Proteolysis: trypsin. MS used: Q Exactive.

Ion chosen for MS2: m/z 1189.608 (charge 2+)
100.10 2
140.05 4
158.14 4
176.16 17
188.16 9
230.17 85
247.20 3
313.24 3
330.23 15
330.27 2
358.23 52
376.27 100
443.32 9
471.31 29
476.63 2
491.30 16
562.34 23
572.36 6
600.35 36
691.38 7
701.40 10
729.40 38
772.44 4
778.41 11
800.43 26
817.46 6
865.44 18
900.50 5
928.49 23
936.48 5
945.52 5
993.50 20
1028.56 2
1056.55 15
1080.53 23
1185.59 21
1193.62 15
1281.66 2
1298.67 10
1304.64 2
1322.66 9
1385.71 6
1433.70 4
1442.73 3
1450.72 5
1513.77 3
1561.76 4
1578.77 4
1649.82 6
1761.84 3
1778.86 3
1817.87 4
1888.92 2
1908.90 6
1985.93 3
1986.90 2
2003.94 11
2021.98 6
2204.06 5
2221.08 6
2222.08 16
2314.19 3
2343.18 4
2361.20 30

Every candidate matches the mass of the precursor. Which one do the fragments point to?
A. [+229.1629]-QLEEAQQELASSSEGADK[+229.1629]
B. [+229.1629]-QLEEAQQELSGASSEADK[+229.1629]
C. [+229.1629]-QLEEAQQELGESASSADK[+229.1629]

B.

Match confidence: 0.99
Identified fragments: 376.27 [y1], 491.30 [y2], 562.34 [y3], 691.38 [y4], 778.41 [y5], 865.44 [y6], 936.48 [y7], 993.50 [y8], 1080.53 [y9], 1193.62 [y10], 1322.66 [y11], 1450.72 [y12], 1578.77 [y13], 1649.82 [y14], 1778.86 [y15], 358.23 [b1], 471.31 [b2], 600.35 [b3], 729.40 [b4], 800.43 [b5], 928.49 [b6], 1056.55 [b7], 1185.59 [b8], 1298.67 [b9], 1385.71 [b10], 1442.73 [b11], 1513.77 [b12], 1304.64 [y11-18], 1433.70 [y12-17], 1561.76 [y13-17], 1761.84 [y15-17], 1281.66 [b9-17], 330.23 [a1], 443.32 [a2], 572.36 [a3], 701.40 [a4], 772.44 [a5], 900.50 [a6], 1028.56 [a7], 230.17 [cleaved tag]